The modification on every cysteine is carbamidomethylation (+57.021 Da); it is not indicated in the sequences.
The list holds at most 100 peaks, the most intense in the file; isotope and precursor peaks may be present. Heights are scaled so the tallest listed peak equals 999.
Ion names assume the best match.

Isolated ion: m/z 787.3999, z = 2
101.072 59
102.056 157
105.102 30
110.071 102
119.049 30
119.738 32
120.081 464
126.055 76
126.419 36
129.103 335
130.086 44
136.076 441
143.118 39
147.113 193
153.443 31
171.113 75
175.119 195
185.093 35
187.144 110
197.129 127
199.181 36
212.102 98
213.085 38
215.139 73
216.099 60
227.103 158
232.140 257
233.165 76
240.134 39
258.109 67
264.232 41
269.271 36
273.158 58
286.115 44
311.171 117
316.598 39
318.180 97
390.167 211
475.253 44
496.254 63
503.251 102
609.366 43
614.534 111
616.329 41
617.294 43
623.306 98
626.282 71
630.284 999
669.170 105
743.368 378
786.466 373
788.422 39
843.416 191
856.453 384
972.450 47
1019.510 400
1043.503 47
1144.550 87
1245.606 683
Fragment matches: y1 +R (175.12), y2 +G (232.14), y6 (630.28), y7 +L (743.37), y8 +I (856.45), y9 +Y (1019.51), y11 +PE (1245.61), y11^2+ (623.31), b2 +IT (215.14), b2-H2O (197.13), b3-H2O (311.17), a2 (187.14), internal NP (212.10), internal TN (216.10), internal PE (227.10), internal PEY (390.17), internal PEYI (503.25), internal PEYIL (616.33), imm. E (102.06), imm. Y (136.08)
Putative peptide: ITNPEYILPEGDGR [99%]
Molecular formula: C69H108N18O24 | Mass error: +4.4 ppm | Bonds covered: 8 of 13 | Observed mass: 1572.785 Da

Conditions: The material is from Trypanosoma brucei. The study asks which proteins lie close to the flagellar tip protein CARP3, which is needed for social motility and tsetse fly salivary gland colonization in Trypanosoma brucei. The sample: material: cells; time: bloodstream form. Proteins were proteolysed with trypsin. Run on Q Exactive. Multiply charged fragments may be listed at their singly charged m/z, since the data were charge-deconvoluted.